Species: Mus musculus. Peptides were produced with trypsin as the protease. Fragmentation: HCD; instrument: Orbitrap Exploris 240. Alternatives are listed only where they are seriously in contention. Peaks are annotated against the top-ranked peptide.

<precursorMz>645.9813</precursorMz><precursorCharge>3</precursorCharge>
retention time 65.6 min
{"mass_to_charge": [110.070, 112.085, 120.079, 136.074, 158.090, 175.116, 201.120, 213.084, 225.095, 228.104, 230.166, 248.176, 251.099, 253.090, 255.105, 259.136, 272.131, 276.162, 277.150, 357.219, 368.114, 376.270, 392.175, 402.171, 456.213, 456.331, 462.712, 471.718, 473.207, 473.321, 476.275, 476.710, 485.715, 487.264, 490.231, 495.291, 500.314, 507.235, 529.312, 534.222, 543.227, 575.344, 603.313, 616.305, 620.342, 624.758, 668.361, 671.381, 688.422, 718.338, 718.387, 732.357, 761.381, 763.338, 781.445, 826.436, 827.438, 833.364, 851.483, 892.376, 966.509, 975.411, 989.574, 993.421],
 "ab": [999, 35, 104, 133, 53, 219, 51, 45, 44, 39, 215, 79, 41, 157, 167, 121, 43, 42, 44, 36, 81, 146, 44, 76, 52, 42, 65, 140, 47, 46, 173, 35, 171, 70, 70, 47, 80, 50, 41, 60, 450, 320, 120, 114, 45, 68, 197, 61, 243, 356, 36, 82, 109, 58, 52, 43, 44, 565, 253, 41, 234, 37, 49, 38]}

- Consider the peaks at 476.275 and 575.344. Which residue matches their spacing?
  The step is 99.069; valine (V) has residue mass 99.068 and matches it.

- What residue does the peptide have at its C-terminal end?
  Arginine (R)

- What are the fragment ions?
  y1 175.12, y2 276.16, y4 476.28, y5 575.34, y6 688.42, y7 851.48, y8 966.51, b2 272.13, b4 490.23, b5 603.31, b6 718.34, b7 833.36, b8 2+ 485.72, b9 2+ 543.23, b10 2+ 624.76, y1-NH3 158.09, y2-NH3 259.14, b2-NH3 255.11, b3-NH3 402.17, b4-NH3 473.21, b8-H2O 2+ 476.71, b9-H2O 2+ 534.22, internal-SL 201.12, internal-DH-CO 225.10, internal-DH 253.09, internal-YL 277.15, internal-DDH 368.11, internal-DYL 392.18, H immonium 110.07, R-NH3 immonium 112.09, F immonium 120.08, Y immonium 136.07

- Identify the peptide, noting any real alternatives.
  {"DRFAIDDHDYLVSLTR": "high"}

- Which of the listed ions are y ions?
  y1, y2, y4, y5, y6, y7 and y8.

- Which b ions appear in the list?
  b2, b4, b5, b6, b7, b8, b9 and b10.